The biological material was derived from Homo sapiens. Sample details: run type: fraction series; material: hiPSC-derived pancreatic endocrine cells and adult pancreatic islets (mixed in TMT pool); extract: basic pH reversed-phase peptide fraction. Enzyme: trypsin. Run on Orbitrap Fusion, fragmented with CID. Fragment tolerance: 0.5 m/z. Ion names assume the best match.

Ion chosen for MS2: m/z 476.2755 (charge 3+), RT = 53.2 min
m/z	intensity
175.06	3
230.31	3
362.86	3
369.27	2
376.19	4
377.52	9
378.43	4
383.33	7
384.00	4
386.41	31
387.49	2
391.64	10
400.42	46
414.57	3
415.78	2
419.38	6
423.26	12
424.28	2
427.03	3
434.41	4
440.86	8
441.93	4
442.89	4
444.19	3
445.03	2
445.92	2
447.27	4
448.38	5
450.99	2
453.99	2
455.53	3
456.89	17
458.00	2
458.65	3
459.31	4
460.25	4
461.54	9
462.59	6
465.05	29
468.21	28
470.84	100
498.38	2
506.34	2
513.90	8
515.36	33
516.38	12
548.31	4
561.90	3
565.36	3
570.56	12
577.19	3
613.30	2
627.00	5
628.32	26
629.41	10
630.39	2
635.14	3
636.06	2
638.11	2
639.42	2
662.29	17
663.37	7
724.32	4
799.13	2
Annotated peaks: b(5)^2 at 400.42, y(4) at 515.36, y(5) at 628.32, b(6)^2 at 456.89, b(4) at 662.29, b(8)^2 at 570.56, y(4) iso1 at 516.38, b(5)-NH3^2 or b(5)-H2O^2 at 391.64, y(5) iso1 at 629.41, b(4) iso1 at 663.37, b(3) at 548.31, y(1) at 175.06
Interpretation: (tmt)-GFNNHINLIR
Posterior probability: 99%
Runners-up: none found
Formula: C61[13C]4H104N19[15N]O16 | Calculated mass: 1425.8044 Da | Error: +0.2 ppm | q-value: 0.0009 | Protein's organism: Homo sapiens | Neutral mass: 1425.805 Da